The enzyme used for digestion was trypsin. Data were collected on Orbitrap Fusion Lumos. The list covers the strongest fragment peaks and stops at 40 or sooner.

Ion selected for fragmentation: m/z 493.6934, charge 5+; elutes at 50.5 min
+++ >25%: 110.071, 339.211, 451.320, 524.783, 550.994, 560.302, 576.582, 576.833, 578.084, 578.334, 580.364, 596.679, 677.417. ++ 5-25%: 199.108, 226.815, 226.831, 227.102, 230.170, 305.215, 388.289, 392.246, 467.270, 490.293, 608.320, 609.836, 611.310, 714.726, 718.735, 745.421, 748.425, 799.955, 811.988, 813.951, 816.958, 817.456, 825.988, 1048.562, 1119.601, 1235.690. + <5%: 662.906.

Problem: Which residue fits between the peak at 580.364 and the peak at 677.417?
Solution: Spacing 97.053 -> proline (P), residue mass 97.053.

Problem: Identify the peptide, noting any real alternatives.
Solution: (tmtpro)-RETLEDAVK(tmtpro)HPEK(tmtpro) (very strong)

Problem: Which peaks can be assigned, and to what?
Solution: 110.071 immonium H, 199.108 int. PE-CO, 227.102 int. PE, 305.215 intact tag, 339.211 y3(2+), 451.320 y1, 467.270 b5(2+), 490.293 parent-NH3(5+), 524.783 b6(2+), 550.994 b9(3+), 560.302 b7(2+), 580.364 y2, 596.679 b10(3+), 609.836 b8(2+), 677.417 y3, 825.988 b9(2+), 1048.562 b6, 1119.601 b7

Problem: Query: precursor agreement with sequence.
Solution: The theoretical value, m/z 493.6926, yields a relative error of +1.6 ppm.